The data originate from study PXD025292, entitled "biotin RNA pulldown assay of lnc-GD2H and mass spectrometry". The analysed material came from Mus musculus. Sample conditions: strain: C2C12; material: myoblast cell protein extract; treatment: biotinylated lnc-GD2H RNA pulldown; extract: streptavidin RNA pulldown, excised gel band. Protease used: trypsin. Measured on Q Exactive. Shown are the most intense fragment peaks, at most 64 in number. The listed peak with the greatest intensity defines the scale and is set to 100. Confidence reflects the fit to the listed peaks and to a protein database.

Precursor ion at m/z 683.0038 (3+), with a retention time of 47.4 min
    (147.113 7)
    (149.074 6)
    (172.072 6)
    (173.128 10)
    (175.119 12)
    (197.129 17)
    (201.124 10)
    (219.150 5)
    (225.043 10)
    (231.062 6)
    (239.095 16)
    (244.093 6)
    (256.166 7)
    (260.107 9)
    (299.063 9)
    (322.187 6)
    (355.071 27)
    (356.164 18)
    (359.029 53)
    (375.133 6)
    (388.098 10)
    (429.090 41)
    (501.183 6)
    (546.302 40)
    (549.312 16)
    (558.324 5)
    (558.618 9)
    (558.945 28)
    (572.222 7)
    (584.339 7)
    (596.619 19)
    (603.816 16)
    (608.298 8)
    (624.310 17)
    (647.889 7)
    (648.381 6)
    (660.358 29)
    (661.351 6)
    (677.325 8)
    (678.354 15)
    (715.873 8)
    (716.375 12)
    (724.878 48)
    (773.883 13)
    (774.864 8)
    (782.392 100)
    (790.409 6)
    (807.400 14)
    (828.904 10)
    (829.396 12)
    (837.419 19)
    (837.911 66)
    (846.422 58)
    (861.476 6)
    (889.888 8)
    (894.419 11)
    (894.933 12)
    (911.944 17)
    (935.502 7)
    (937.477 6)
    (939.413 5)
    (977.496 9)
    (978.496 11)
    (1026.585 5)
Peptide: (-17.03)-QLMQDELDRKEEQVFR, probability 99%
PTMs: cyclisation to pyroglutamate on the N-terminus | Calculated monoisotopic mass: 2045.9840 Da | Mass error: +2.7 ppm | Share of listed intensity explained: 56% | Bonds covered: 13 of 15 | Source protein: Unconventional myosin-Va (Myo5a, Q99104) | Protein's organism: Mus musculus | Order taken from the database: Q1-L2, Q13-V14
Assignments:
- 175.119: y1
- 197.129: a2
- 244.093: int(QD)
- 260.107: int(MQ)
- 322.187: y2
- 356.164: b3
- 375.133: int(MQD)
- 546.302: y8 2+
- 549.312: y4
- 603.816: y9 2+
- 608.298: y14 3+
- 660.358: y10 2+
- 677.325: p-NH3 3+
- 678.354: y5
- 715.873: y11-H2O 2+
- 716.375: y11-H2O 2+ iso1
- 724.878: y11 2+
- 773.883: y12-NH3 2+
- 782.392: y12 2+
- 807.400: y6
- 837.419: y13-H2O 2+
- 837.911: y13-NH3 2+
- 846.422: y13 2+
- 911.944: y14 2+
- 935.502: y7